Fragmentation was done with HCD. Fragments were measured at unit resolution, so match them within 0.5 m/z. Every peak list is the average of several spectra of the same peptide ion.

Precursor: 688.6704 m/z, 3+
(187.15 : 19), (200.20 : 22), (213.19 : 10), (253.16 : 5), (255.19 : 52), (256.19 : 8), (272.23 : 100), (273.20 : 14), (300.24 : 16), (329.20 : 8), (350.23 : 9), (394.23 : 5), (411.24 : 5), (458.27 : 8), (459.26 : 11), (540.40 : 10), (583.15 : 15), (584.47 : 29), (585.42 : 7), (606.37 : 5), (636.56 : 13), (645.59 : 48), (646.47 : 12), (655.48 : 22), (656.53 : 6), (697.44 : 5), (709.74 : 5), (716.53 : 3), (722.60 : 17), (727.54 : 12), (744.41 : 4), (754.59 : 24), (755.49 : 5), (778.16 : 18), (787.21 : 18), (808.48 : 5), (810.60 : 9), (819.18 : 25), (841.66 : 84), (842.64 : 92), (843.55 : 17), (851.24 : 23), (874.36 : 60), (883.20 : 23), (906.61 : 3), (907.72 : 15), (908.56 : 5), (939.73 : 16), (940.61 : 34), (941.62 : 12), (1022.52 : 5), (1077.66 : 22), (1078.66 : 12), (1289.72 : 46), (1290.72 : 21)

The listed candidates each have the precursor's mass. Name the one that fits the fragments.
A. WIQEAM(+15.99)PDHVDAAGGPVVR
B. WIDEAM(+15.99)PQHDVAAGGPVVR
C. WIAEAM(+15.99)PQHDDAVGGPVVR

Best fit: A

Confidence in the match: 99%
Marked peaks:
187.15: y3²⁺
272.23: a2
300.24: b2
411.24: b3-NH3
540.40: b4-NH3 or y16-H2O³⁺
584.47: y6
585.42: y6 isotope
636.56: y13-H2O²⁺
645.59: y13²⁺
655.48: y7
656.53: y7 isotope
754.59: y15²⁺
819.18: y16²⁺
841.66: y9
883.20: y17²⁺
939.73: y18²⁺
940.61: y10
941.62: y10 isotope
1077.66: y11
1078.66: y11 isotope
1289.72: y13
1290.72: y13 isotope